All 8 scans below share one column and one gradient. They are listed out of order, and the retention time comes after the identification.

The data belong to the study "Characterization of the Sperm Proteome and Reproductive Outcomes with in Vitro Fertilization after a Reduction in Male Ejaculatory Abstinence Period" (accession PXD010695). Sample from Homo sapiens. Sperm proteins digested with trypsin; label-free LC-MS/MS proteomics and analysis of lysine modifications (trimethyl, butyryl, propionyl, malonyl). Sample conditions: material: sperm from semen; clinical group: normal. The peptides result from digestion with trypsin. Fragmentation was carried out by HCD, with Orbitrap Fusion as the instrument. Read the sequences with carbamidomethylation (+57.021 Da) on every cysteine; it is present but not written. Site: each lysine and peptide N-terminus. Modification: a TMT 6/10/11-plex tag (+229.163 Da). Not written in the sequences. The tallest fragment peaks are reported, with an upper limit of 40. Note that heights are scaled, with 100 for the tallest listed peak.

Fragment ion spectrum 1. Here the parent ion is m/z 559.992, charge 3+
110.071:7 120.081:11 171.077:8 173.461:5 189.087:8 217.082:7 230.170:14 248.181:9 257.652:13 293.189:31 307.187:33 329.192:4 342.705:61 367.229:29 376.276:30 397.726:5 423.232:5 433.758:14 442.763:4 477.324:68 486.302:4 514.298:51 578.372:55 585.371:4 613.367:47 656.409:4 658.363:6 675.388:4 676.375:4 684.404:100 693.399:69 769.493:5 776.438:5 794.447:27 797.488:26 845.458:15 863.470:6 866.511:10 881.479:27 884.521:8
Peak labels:
b(4): 684.404
y(4): 693.399
y(2): 477.324
b(4)(2+): 342.705
y(3): 578.372
b(2): 514.298
b(3): 613.367
b(3)(2+): 307.187
y(1): 376.276
b(1): 367.229
y(5): 794.447
y(6): 881.479
b(5): 797.488
intact tag: 230.170
b(6)-H2O(2+): 433.758
b(2)(2+): 257.652
imm. F: 120.081
b(6)-H2O: 866.511
internal ST: 189.087
internal ST-H2O: 171.077
b(6): 884.521
internal TN[Deamidated]: 217.082
imm. H: 110.071
y(6)-H2O: 863.470
y(5)-H2O: 776.438
y(5)(2+): 397.726
a(5): 769.493
a(4): 656.409
a(2): 486.302
y(4)-H2O: 675.388
a(3): 585.371
y(4)-NH3: 676.375
b(6)(2+): 442.763
Match: HFVALSTN[Deamidated]TTK
How sure: firm
Retention time: 20.0 min

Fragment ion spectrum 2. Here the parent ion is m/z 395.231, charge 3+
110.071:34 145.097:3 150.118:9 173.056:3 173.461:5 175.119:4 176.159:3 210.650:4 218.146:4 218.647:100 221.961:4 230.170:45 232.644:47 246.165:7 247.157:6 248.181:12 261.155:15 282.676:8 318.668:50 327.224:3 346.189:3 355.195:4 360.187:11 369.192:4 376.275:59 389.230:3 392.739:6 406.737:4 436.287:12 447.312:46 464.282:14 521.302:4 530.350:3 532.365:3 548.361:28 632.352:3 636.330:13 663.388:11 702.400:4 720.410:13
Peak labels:
y(1): 376.275
b(4)(2+): 318.668
b(2)(2+): 232.644
y(2): 447.312
intact tag: 230.170
imm. H: 110.071
y(3): 548.361
b(3)(2+): 261.155
b(2): 464.282
b(4): 636.330
y(5): 720.410
a(2): 436.287
b(5)-H2O(2+): 360.187
y(4): 663.388
b(5)(2+): 369.192
b(3): 521.302
y(5)-H2O: 702.400
b(1): 327.224
prec-H2O(3+): 389.230
y(3)-H2O: 530.350
internal GD: 173.056
Match: PHGDTAK
How sure: firm
Retention time: 8.6 min

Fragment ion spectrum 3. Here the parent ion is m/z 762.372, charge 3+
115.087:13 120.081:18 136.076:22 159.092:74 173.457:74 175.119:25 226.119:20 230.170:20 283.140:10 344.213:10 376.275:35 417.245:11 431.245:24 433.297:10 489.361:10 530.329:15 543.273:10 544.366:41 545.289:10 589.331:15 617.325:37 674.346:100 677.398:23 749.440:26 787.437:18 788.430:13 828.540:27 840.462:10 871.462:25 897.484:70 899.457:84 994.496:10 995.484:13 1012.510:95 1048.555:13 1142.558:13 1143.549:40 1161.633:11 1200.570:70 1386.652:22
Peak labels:
b(4): 674.346
y(8): 1012.510
b(6): 899.457
imm. W: 159.092
y(10): 1200.570
y(7): 897.484
y(9): 1143.549
b(3): 617.325
y(1): 175.119
a(6): 871.462
b(2): 431.245
y(5): 677.398
y(11): 1386.652
imm. Y: 136.076
internal PQ: 226.119
intact tag: 230.170
imm. F: 120.081
y(4): 530.329
a(3): 589.331
y(8)-NH3: 995.484
b(8): 1142.558
y(3): 417.245
y(6): 840.462
b(1): 344.213
internal GPQ: 283.140
y(8)-H2O: 994.496
Match: NSWGPQWGMN[Deamidated]GYFLIER
How sure: firm
Retention time: 34.4 min

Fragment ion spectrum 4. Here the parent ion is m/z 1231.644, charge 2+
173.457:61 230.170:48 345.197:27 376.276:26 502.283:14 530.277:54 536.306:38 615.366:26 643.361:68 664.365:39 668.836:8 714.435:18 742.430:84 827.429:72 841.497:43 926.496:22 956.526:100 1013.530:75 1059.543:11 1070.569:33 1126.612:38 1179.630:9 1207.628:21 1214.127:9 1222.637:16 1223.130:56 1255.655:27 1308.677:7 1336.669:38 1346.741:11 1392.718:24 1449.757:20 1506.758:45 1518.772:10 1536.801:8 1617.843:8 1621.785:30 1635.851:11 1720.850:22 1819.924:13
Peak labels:
b(7): 956.526
b(5): 742.430
y(6): 1013.530
y(4): 827.429
b(4): 643.361
prec-NH3(2+): 1223.130
b(3): 530.277
intact tag: 230.170
y(10): 1506.758
b(6): 841.497
y(3): 664.365
b(10): 1336.669
y(7): 1126.612
y(2): 536.306
b(8): 1070.569
y(11): 1621.785
y(8): 1255.655
b(1): 345.197
y(1): 376.276
a(4): 615.366
y(9): 1392.718
y(5): 926.496
y(12): 1720.850
b(9): 1207.628
b(11): 1449.757
a(5): 714.435
prec-H2O(2+): 1222.637
a(3): 502.283
y(13): 1819.924
y(16)(2+): 1059.543
b(13): 1635.851
b(12)-H2O: 1518.772
a(9): 1179.630
b(10)(2+): 668.836
b(13)-H2O: 1617.843
a(10): 1308.677
Match: N[Deamidated]GQLVVDNHEISVYQCK
How sure: firm
Retention time: 23.3 min

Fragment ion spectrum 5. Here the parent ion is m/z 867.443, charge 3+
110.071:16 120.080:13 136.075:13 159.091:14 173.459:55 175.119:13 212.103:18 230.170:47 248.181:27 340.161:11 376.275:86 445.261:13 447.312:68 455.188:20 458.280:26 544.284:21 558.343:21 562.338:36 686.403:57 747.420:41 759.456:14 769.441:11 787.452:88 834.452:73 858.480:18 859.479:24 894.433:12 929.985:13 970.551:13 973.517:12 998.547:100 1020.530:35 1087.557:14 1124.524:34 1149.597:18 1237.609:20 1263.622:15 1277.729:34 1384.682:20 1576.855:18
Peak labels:
b(7): 998.547
b(5): 787.452
y(1): 376.275
y(6): 834.452
y(2): 447.312
b(4): 686.403
intact tag: 230.170
y(5): 747.420
y(3): 562.338
y(7): 1020.530
b(3): 558.343
internal PNQD: 455.188
internal PN: 212.103
y(9): 1263.622
imm. W: 159.091
a(5): 759.456
a(7): 970.551
b(2): 445.261
b(5)-H2O: 769.441
internal PNQ: 340.161
Match: SQIQTPNPNQDQWSGQN[Deamidated]AK
How sure: firm
Retention time: 39.2 min

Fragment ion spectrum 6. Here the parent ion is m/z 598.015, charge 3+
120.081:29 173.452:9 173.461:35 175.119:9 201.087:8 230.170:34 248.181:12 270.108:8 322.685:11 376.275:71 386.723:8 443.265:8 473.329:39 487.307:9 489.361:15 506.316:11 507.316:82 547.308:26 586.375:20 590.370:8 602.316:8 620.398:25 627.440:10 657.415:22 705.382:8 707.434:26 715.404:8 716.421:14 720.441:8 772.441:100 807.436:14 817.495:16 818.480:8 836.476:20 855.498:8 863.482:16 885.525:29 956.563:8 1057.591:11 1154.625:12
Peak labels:
b(6): 772.441
y(2): 507.316
y(1): 376.275
intact tag: 230.170
b(7): 885.525
y(4): 707.434
y(3): 620.398
b(5): 657.415
b(4): 586.375
y(5): 836.476
b(10)-H2O: 1154.625
b(3): 487.307
b(8): 956.563
internal AE: 201.087
Match: GLSVADLAESIMK
How sure: firm
Retention time: 35.4 min

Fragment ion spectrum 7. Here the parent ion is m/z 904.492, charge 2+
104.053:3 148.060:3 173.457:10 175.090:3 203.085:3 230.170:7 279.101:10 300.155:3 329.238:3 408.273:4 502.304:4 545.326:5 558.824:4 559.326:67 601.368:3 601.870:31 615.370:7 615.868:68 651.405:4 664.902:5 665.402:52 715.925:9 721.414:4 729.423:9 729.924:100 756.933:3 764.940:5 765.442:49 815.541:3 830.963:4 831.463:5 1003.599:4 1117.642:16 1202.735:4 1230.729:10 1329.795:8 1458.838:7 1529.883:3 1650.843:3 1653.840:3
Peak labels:
b(9)(2+): 729.924
b(7)(2+): 615.868
b(6)(2+): 559.326
b(8)(2+): 665.402
b(10)(2+): 765.442
b(6): 1117.642
b(7): 1230.729
y(2): 279.101
b(8): 1329.795
intact tag: 230.170
b(9): 1458.838
b(11)(2+) 13C: 831.463
a(7): 1202.735
b(9)-NH3(2+): 721.414
b(11)(2+): 830.963
b(5): 1003.599
internal AM-CO: 175.090
y(1): 148.060
b(10)-NH3(2+): 756.933
imm. M: 104.053
internal AM: 203.085
b(1): 329.238
internal VEA: 300.155
b(10): 1529.883
b(3): 815.541
Match: VKEGMNIVEAME
How sure: firm
Retention time: 29.5 min

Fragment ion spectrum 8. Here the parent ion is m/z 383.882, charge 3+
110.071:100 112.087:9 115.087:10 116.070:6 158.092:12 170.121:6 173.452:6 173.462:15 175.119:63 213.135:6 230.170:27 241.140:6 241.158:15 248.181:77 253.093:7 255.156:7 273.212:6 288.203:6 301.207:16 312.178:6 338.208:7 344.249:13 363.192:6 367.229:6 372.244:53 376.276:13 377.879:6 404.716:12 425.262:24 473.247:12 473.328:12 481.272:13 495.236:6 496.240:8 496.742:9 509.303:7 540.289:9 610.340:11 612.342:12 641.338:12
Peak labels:
imm. H: 110.071
y(1): 175.119
b(2): 372.244
intact tag: 230.170
y(3): 425.262
b(1): 301.207
a(2): 344.249
y(1)-NH3: 158.092
y(5): 641.338
y(4): 540.289
imm. R-NH3: 112.087
b(3)(2+): 255.156
internal DH: 253.093
b(3): 509.303
prec-H2O(3+): 377.879
y(3)(2+): 213.135
y(2): 288.203
b(5)(2+): 363.192
a(1): 273.212
Match: AAHTDHLR
How sure: firm
Retention time: 6.5 min